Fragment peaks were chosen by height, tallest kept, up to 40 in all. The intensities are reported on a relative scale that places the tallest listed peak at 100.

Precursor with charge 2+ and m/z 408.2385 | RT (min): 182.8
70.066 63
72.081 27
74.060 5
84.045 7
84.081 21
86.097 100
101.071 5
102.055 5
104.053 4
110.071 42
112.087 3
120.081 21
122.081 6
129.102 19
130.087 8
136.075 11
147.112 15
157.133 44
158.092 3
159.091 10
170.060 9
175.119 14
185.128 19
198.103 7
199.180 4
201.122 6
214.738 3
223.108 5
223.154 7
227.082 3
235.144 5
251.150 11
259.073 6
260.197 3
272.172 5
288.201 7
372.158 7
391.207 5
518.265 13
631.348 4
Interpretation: AIIPC(cm)IK (confidence 0.60); alternatively AILPC(cm)IK (confidence 0.25)
Neutral mass: 814.462 Da
Assignments, assuming the first:
147.11: y1
260.20: y2
518.27: y4
631.35: y5
185.13: b2
129.10: y1-H2O
130.09: y1-NH3
157.13: a2
259.07: internal PC(cm)
372.16: internal IPC(cm)
70.07: imm. P
84.08: imm. K-NH3
86.10: imm. L/I

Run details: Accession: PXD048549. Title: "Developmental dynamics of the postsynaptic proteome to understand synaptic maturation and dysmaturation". Species listed for the study: Callithrix jacchus and Mus musculus. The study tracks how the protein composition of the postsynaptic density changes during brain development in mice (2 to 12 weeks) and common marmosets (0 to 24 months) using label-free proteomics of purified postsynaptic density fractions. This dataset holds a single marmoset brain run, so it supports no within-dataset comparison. Conditions of this sample: health: normal; time: adult; extract: postsynaptic density fraction. The peptides come from proteins digested with trypsin. Tandem mass spectra were obtained on Q Exactive HF-X by means of HCD fragmentation.